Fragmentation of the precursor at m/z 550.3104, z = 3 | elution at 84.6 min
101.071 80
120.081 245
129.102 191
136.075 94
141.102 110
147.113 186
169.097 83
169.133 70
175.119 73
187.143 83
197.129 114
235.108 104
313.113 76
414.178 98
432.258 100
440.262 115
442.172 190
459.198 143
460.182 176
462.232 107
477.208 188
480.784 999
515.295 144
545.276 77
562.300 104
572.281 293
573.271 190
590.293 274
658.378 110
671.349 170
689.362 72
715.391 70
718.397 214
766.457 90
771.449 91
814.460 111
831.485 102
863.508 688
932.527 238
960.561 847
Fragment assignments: 101.071 is a1; 120.081 is imm F; 129.102 is y1-H2O; 147.113 is y1; 169.133 is internal-VP-CO; 197.129 is internal-VP; 235.108 is internal-SF; 313.113 is b4-NH3; 432.258 is y8++; 440.262 is y4; 459.198 is b5-H2O; 460.182 is b5-NH3; 477.208 is b5; 480.784 is y9++; 562.300 is a6; 572.281 is b6-H2O; 573.271 is b6-NH3; 590.293 is b6; 671.349 is b7-H2O; 689.362 is b7; 766.457 is y7; 863.508 is y8; 960.561 is y9
Possible peptides:
* QGGSFIVPPNLVHGVK - 0.90
Chemical formula: C76H121N21O20
Precursor error: -0.2 ppm
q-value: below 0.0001
Stretches of unproven order: Q1-F5, N10-V12, H13-V15

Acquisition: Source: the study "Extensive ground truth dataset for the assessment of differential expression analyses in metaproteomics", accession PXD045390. The protein sample was treated with trypsin for digestion. Instrument and fragmentation method: Orbitrap Exploris 480, HCD.